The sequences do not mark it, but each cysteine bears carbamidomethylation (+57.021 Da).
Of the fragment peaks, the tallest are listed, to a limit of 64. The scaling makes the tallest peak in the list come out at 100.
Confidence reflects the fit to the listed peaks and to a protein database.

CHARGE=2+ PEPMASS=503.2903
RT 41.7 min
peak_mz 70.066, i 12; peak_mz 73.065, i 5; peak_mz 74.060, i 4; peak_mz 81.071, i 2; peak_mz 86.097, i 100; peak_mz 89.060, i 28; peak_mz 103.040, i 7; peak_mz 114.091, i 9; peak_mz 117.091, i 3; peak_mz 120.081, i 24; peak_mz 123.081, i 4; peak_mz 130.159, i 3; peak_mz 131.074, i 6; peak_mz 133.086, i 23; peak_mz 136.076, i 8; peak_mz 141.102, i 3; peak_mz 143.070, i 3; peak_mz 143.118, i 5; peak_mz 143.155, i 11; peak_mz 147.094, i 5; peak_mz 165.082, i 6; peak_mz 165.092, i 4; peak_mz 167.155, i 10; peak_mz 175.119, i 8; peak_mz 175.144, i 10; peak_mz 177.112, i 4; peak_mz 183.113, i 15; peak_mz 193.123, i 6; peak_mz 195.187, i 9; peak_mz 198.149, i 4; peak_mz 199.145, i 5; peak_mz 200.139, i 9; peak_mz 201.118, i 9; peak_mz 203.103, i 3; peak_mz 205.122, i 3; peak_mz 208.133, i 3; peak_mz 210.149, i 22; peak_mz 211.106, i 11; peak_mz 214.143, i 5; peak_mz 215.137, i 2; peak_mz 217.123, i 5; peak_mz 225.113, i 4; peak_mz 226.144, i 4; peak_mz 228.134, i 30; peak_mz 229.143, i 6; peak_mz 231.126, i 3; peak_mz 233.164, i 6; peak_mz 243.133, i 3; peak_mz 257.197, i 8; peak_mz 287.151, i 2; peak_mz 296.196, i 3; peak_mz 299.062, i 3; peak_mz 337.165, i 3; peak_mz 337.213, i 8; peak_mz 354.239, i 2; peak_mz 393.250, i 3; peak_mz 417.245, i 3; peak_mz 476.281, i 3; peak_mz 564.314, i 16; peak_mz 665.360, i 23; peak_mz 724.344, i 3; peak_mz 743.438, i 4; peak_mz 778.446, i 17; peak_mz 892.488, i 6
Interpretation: LNLTFREL
Chance of being right: 0.99
Formula: C46H76N12O13; Monoisotopic mass: 1004.5655 Da; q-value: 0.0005; Order not fixed by the main ion series: R6-L8
Fragment annotation:
mz,ion
74.060,imm(T)
86.097,imm(L/I)
114.091,y1-H2O
120.081,imm(F)
200.139,a2
211.106,b2-NH3
215.137,int LT
228.134,b2
243.133,y2-H2O
417.245,y3
564.314,y4
665.360,y5
778.446,y6
892.488,y7

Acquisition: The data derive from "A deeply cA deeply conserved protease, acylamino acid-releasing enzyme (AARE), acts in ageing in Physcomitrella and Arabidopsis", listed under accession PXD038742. Recorded for this sample: organism: Physcomitrella patens. The peptides result from digestion with trypsin. Source instrument: Q Exactive.